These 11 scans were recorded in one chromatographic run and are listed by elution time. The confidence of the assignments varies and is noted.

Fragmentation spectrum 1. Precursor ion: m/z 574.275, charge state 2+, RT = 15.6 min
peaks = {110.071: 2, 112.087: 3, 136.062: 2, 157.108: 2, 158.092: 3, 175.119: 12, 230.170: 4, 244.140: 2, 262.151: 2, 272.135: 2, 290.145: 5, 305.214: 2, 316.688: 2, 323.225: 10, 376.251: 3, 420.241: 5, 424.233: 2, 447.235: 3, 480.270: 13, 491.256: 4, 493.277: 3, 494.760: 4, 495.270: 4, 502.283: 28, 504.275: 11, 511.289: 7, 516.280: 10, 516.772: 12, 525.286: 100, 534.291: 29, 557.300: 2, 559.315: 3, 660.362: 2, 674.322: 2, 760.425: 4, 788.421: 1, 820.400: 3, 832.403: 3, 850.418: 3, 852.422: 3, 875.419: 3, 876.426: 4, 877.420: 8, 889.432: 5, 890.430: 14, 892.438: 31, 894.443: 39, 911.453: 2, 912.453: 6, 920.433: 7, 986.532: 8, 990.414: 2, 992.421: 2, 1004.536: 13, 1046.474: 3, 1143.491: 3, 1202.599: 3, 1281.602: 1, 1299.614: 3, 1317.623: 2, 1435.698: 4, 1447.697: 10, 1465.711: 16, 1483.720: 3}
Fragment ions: 175.119 (y1), 262.151 (y2), 491.256 (y4), 376.251 (b1), 157.108 (y1-H2O), 158.092 (y1-NH3), 244.140 (y2-H2O), 674.322 (y6-H3PO4), 559.315 (b3-H3PO4), 660.362 (b4-H3PO4), 788.421 (b5-H3PO4), 525.286 (precursor-H3PO4(2+)), 112.087 (immonium R-NH3), 305.214 (cleaved tag)
Ranked matches: {"[TMTpro]-ANS[Phospho]TQSR": 0.98}

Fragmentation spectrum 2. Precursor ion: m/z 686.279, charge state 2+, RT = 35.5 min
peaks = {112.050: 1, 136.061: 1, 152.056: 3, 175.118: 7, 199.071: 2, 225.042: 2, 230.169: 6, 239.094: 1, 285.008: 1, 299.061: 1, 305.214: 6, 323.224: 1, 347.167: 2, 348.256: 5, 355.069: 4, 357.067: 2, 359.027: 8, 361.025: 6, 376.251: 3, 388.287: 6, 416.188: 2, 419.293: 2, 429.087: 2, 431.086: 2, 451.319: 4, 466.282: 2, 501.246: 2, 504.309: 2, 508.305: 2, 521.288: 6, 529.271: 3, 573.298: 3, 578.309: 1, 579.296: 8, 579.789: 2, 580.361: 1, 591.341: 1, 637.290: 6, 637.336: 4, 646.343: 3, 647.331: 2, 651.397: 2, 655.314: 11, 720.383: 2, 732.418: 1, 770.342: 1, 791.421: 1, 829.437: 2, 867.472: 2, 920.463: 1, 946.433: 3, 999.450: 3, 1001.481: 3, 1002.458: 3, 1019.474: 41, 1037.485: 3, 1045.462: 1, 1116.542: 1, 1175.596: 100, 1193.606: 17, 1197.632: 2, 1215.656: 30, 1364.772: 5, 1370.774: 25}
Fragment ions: 175.118 (y1), 347.167 (y3), 521.288 (b2), 578.309 (b3), 416.188 (y4-H3PO4), 529.271 (y5-H3PO4), 647.331 (b4-H3PO4), 637.290 (precursor-H3PO4(2+)), 305.214 (cleaved tag)
Ranked matches: {"[TMTpro]-TDGS[Phospho]IS[Phospho]GDR": 0.90}
Apparently also in the isolation window: [TMTpro]-AQSEAEK[TMTpro] [z=2] - 451.319 (y1), 504.309 (b2), 580.361 (y2), 591.341 (b3), 651.397 (y3), 720.383 (b4), 791.421 (b5), 867.472 (y5), 920.463 (b6)

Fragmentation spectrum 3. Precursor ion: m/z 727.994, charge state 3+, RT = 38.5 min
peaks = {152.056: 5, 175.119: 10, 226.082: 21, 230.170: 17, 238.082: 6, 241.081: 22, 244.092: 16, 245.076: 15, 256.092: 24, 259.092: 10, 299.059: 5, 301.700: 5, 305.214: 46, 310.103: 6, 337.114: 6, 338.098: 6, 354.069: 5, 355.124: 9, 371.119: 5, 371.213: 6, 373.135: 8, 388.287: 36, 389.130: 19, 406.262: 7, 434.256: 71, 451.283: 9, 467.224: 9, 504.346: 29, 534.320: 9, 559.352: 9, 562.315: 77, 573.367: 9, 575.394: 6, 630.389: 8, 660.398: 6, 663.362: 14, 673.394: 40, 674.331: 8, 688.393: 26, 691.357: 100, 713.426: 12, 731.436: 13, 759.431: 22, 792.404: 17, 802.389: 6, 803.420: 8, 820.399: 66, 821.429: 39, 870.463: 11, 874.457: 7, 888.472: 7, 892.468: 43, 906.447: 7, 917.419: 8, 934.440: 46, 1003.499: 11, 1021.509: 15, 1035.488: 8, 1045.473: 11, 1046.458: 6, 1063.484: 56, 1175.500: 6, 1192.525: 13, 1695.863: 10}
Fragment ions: 434.256 (b1), 562.315 (b2), 691.357 (b3), 820.399 (b4), 934.440 (b5), 1063.484 (b6), 1192.525 (b7), 1695.863 (b9), 245.076 (y2-H2O), 389.130 (y4-H3PO4), 821.429 (y5-H3PO4), 892.468 (y6-H3PO4), 1021.509 (y7-H3PO4), 674.331 (b3-NH3), 802.389 (b4-H2O), 917.419 (b5-NH3), 1045.473 (b6-H2O), 1046.458 (b6-NH3), 1175.500 (b7-NH3), 406.262 (a1), 534.320 (a2), 663.362 (a3), 792.404 (a4), 906.447 (a5), 1035.488 (a6), 226.082 (internal-EN-H2O), 241.081 (internal-EE-H2O), 244.092 (internal-EN), 259.092 (internal-EE), 354.069 (internal-S[Phospho]GE), 355.124 (internal-EEN-H2O), 373.135 (internal-EEN), 504.346 (internal-AK[TMTpro]), 305.214 (cleaved tag)
Ranked matches: {"[TMTpro]-EQEENEEAK[TMTpro]S[Phospho]GED": 0.99}

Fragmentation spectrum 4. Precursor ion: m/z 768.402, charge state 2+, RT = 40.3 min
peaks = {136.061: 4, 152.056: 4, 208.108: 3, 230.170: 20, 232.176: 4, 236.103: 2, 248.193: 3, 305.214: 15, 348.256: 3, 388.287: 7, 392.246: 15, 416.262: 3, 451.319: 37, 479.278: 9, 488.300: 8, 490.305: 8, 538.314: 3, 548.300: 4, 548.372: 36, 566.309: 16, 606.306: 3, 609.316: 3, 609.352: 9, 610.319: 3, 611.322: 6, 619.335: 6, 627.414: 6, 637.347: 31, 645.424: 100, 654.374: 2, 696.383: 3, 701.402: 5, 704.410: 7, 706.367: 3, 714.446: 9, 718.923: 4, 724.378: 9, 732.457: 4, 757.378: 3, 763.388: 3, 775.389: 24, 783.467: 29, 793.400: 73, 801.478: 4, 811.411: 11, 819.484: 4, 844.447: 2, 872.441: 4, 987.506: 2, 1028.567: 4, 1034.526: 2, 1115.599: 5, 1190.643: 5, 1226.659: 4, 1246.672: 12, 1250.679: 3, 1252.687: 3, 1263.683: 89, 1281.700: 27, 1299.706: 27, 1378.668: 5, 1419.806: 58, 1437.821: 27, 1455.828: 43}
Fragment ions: 451.319 (y1), 548.372 (y2), 645.424 (y3), 392.246 (b1), 479.278 (b2), 566.309 (b3), 637.347 (b4), 724.378 (b5), 627.414 (y3-H2O), 714.446 (y4-H3PO4), 801.478 (y5-H3PO4), 548.300 (b3-H2O), 619.335 (b4-H2O), 706.367 (b5-H2O), 793.400 (b6-H3PO4), 987.506 (b8-H3PO4), 538.314 (a3), 609.352 (a4), 696.383 (a5), 305.214 (cleaved tag)
Ranked matches: {"[TMTpro]-SSSASS[Phospho]PPK[TMTpro]": 0.95}

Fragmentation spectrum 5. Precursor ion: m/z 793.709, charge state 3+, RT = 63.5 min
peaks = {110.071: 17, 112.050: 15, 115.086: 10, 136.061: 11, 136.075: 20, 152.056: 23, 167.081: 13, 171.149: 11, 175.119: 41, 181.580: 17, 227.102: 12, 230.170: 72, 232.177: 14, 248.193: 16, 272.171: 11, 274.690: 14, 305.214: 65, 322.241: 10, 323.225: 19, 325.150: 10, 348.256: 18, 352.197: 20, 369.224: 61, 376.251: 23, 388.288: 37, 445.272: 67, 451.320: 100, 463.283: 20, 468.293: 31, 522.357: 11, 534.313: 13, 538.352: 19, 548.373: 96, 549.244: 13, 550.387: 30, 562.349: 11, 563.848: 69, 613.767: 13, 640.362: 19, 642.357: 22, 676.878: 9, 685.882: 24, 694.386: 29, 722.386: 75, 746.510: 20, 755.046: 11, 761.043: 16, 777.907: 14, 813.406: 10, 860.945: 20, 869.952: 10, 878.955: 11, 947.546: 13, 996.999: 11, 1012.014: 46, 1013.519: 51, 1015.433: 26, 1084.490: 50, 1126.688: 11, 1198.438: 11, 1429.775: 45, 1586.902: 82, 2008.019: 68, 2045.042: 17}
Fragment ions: 175.119 (y1), 272.171 (y2), 369.224 (y3), 468.293 (y4), 694.386 (y6), 1126.688 (y7), 563.848 (y7(2+)), 685.882 (y9(2+)), 376.251 (b1), 463.283 (b2), 352.197 (y3-NH3), 676.878 (y9-H2O(2+)), 777.907 (y11-H3PO4(2+)), 445.272 (b2-H2O), 348.256 (a1), 761.043 (precursor-H3PO4(3+)), 305.214 (cleaved tag)
Ranked matches: {"[TMTpro]-ASPS[Phospho]S[Phospho]DEDK[TMTpro]PEVPPR": 0.60, "[TMTpro]-AS[Phospho]PSS[Phospho]DEDK[TMTpro]PEVPPR": 0.35}
The site of the modification is ambiguous.

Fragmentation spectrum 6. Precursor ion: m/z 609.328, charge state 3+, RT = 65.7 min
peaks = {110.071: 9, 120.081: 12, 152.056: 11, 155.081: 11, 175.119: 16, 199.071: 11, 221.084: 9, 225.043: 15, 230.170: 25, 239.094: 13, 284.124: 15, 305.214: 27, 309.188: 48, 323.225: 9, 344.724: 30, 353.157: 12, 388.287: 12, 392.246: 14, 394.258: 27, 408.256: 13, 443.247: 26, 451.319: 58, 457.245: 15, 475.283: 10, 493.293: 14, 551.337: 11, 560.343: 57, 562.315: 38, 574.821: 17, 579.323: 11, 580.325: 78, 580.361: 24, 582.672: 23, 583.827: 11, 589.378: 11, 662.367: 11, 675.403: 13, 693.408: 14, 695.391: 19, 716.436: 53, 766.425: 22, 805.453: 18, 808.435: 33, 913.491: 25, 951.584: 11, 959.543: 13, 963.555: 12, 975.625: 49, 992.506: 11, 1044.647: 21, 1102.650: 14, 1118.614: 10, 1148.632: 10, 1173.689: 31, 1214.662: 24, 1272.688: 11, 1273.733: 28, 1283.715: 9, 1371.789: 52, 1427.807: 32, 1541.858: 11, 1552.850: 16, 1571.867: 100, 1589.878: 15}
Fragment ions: 451.319 (y1), 580.361 (y2), 695.391 (y3), 766.425 (y4), 457.245 (b5(2+)), 309.188 (b3-H3PO4(2+)), 716.436 (b4-H3PO4), 408.256 (b5-H3PO4(2+)), 1148.632 (b8-H3PO4), 574.821 (b8-H3PO4(2+)), 913.491 (precursor(2+)), 120.081 (immonium F), 305.214 (cleaved tag)
Ranked matches: {"[TMTpro]-RSS[Phospho]VVFADEK[TMTpro]": 0.80, "[TMTpro]-RS[Phospho]SVVFADEK[TMTpro]": 0.20}
The site of the modification is ambiguous.

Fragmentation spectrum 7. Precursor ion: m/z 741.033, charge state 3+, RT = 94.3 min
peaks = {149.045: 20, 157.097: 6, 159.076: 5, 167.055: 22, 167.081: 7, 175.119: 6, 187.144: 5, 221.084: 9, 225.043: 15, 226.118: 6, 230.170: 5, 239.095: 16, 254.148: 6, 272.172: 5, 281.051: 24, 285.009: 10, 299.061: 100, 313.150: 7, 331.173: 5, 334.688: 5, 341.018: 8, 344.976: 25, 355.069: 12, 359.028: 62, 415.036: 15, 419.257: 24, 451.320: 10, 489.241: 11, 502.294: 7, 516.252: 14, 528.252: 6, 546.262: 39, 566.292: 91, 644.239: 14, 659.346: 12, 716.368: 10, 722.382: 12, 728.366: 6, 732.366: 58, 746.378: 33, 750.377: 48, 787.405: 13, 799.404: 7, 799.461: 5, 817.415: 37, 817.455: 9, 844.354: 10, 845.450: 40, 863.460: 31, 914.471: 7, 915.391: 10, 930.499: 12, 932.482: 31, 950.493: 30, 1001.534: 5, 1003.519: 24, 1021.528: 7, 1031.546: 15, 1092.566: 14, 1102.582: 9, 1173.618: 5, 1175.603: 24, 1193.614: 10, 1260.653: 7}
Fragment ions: 175.119 (y1), 644.239 (y6), 844.354 (y8), 915.391 (y9), 419.257 (b1), 566.292 (b2), 750.377 (b4), 863.460 (b5), 950.493 (b6), 1021.528 (b7), 1092.566 (b8), 1193.614 (b9), 331.173 (y3-H3PO4), 489.241 (y5-H3PO4), 546.262 (y6-H3PO4), 659.346 (y7-H3PO4), 746.378 (y8-H3PO4), 817.415 (y9-H3PO4), 930.499 (y10-H3PO4), 1031.546 (y11-H3PO4), 1102.582 (y12-H3PO4), 1173.618 (y13-H3PO4), 1260.653 (y14-H3PO4), 502.294 (b2-CH4SO), 732.366 (b4-H2O), 799.461 (b5-CH4SO), 845.450 (b5-H2O), 932.482 (b6-H2O), 1003.519 (b7-H2O), 1175.603 (b9-H2O), 722.382 (a4), 159.076 (internal-SA)
Ranked matches: {"[TMTpro]-NM[Oxidation]PSLSAATLASLGGTSS[Phospho]R": 0.45, "[TMTpro]-NM[Oxidation]PSLSAATLASLGGTS[Phospho]SR": 0.45, "[TMTpro]-NM[Oxidation]PSLSAATLASLGGT[Phospho]SSR": 0.05}
The site of the modification is ambiguous.

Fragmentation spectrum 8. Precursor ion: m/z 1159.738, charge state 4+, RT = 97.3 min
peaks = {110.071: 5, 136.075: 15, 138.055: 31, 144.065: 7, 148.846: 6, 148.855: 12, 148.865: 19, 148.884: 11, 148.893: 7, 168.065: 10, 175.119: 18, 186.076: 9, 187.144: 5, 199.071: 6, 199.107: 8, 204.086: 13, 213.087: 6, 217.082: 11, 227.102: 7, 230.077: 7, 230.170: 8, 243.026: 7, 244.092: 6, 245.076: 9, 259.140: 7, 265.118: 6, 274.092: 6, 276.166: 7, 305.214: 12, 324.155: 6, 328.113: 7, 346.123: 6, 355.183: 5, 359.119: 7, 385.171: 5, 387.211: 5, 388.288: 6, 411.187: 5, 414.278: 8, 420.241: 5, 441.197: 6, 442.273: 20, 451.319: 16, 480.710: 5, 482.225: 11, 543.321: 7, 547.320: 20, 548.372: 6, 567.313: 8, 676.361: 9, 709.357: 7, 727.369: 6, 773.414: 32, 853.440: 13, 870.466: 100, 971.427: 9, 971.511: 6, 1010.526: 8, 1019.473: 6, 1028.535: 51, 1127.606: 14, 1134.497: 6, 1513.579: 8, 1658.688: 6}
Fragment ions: 175.119 (y1), 276.166 (y2), 547.320 (y5), 676.361 (y6), 773.414 (y7), 387.211 (y7(2+)), 870.466 (y8), 971.511 (y9), 1028.535 (y10), 1127.606 (y11), 442.273 (b1), 543.321 (b2), 259.140 (y2-NH3), 853.440 (y8-NH3), 1010.526 (y10-H2O), 727.369 (b4-H3PO4), 1019.473 (b6-H3PO4), 1134.497 (b7-H3PO4), 414.278 (a1), 199.071 (internal-DT-H2O), 199.107 (internal-TP), 217.082 (internal-DT), 227.102 (internal-PE), 230.077 (internal-ND), 244.092 (internal-DQ), 245.076 (internal-ED), 265.118 (internal-YT), 324.155 (internal-PPE), 328.113 (internal-DTE-H2O), 346.123 (internal-DTE), 359.119 (internal-NDE), 385.171 (internal-PESA), 411.187 (internal-PPES), 482.225 (internal-PPESA), 110.071 (immonium H), 136.075 (immonium Y), 305.214 (cleaved tag)
Ranked matches: {"[TMTpro]-HTS[Phospho]DYEDT[Phospho]DTEGGAYTDQELDETLNDEVGTPPESAITR": 0.20, "[TMTpro]-HTS[Phospho]DYEDTDTEGGAYT[Phospho]DQELDETLNDEVGTPPESAITR": 0.15, "[TMTpro]-HTS[Phospho]DYEDTDT[Phospho]EGGAYTDQELDETLNDEVGTPPESAITR": 0.15, "[TMTpro]-HTS[Phospho]DYEDTDTEGGAYTDQELDET[Phospho]LNDEVGTPPESAITR": 0.15}
The site of the modification is ambiguous.

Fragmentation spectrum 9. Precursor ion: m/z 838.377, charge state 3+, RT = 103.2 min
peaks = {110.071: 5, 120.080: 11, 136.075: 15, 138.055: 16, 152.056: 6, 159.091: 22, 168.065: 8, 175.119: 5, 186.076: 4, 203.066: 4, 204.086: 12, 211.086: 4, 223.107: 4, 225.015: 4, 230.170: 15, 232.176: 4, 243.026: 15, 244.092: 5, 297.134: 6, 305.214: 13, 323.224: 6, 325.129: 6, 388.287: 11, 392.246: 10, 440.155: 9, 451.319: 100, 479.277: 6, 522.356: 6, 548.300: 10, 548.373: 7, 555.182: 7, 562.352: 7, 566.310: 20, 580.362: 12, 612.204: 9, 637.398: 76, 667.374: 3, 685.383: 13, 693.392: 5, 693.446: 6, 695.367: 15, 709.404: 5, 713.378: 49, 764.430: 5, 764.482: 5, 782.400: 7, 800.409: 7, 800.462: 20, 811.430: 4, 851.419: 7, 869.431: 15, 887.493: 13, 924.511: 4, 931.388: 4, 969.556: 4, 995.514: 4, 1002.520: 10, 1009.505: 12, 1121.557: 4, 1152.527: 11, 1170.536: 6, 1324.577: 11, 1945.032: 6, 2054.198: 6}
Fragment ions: 451.319 (y1), 637.398 (y2), 800.462 (y3), 887.493 (y4), 1002.520 (y5), 392.246 (b1), 479.277 (b2), 566.310 (b3), 713.378 (b4), 800.409 (b5), 548.300 (b3-H2O), 695.367 (b4-H2O), 782.400 (b5-H2O), 869.431 (b6-H3PO4), 1170.536 (b8-H3PO4), 685.383 (a4), 203.066 (internal-DS), 244.092 (internal-DGA), 120.080 (immonium F), 136.075 (immonium Y), 159.091 (immonium W), 305.214 (cleaved tag)
Ranked matches: {"[TMTpro]-SSSFSS[Phospho]WDDGADSYWK[TMTpro]": 0.98}

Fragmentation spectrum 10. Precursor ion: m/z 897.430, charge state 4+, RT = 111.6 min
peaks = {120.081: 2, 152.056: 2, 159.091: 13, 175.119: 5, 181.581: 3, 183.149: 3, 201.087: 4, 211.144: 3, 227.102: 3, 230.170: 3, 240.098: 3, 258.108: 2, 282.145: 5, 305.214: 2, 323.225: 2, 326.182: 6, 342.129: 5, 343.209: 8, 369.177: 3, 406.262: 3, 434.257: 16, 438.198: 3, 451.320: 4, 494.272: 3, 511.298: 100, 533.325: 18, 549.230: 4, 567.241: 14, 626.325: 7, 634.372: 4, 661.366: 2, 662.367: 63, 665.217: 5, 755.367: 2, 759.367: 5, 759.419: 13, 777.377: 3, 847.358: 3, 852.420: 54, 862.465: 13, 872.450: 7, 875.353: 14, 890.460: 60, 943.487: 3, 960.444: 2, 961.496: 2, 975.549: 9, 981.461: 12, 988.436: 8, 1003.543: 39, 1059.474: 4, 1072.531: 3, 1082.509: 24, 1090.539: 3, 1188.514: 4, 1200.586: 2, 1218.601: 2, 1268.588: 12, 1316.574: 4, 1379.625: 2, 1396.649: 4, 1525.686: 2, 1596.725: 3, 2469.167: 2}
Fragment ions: 175.119 (y1), 343.209 (y3), 511.298 (y5), 626.325 (y6), 755.367 (y7), 852.420 (y8), 981.461 (y9), 1082.509 (y10), 1268.588 (y11), 1396.649 (y12), 1525.686 (y13), 1596.725 (y14), 434.257 (b1), 533.325 (b2), 662.367 (b3), 759.419 (b4), 890.460 (b5), 1003.543 (b6), 326.182 (y3-NH3), 494.272 (y5-NH3), 1379.625 (y12-NH3), 872.450 (b5-H2O), 406.262 (a1), 634.372 (a3), 862.465 (a5), 975.549 (a6), 183.149 (internal-LP-CO), 201.087 (internal-AE), 211.144 (internal-LP), 227.102 (internal-EP), 240.098 (internal-EQ-H2O), 258.108 (internal-EQ), 282.145 (internal-PPS), 342.129 (internal-PED), 369.177 (internal-PPSS), 665.217 (internal-PPSSS[Phospho]E), 159.091 (immonium W), 305.214 (cleaved tag)
Ranked matches: {"[TMTpro]-EVEPMLPPSSS[Phospho]EPILAEQWTEPEDPAPAR": 0.35, "[TMTpro]-EVEPMLPPSS[Phospho]SEPILAEQWTEPEDPAPAR": 0.30, "[TMTpro]-EVEPMLPPS[Phospho]SSEPILAEQWTEPEDPAPAR": 0.30}
The site of the modification is ambiguous.

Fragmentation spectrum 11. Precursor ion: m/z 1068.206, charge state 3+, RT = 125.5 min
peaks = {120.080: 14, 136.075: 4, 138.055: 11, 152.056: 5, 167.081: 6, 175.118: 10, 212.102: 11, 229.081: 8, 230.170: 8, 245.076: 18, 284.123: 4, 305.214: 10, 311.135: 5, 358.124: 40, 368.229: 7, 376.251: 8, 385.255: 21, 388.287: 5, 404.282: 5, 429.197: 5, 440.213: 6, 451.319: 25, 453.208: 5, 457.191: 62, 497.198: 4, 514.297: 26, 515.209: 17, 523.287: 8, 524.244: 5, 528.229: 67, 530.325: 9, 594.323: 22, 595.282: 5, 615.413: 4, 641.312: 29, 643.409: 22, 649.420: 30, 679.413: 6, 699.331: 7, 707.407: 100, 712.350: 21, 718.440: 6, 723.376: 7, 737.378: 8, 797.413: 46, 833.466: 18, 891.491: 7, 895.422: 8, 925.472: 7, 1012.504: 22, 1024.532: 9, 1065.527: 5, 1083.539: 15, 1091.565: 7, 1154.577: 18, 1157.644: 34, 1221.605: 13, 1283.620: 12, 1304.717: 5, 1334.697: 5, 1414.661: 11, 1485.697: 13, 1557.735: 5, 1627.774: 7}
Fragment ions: 451.319 (y1), 649.420 (y3), 376.251 (b1), 523.287 (b2), 594.323 (b3), 707.407 (b4), 891.491 (b6), 1221.605 (b10), 1334.697 (b11), 718.440 (y4-H3PO4), 833.466 (y5-H3PO4), 1157.644 (y8-H3PO4), 1304.717 (y9-H3PO4), 530.325 (b3-CH4SO), 643.409 (b4-CH4SO), 679.413 (a4), 440.213 (internal-PNID), 515.209 (internal-PSSGEG), 120.080 (immonium F), 305.214 (cleaved tag)
Ranked matches: {"[TMTpro]-AM[Oxidation]ALPSSGEGLAFFTFPNIDS[Phospho]PTK[TMTpro]": 0.99}

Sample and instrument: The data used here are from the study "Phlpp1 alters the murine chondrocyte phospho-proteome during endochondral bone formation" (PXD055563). Sample organism: Mus musculus. Conditions of this sample: material: chondrocytes; extract: phosphopeptide enriched (Fe-NTA); fraction: 08. Protein cleavage by trypsin. The mass spectrometer was Orbitrap Fusion Lumos.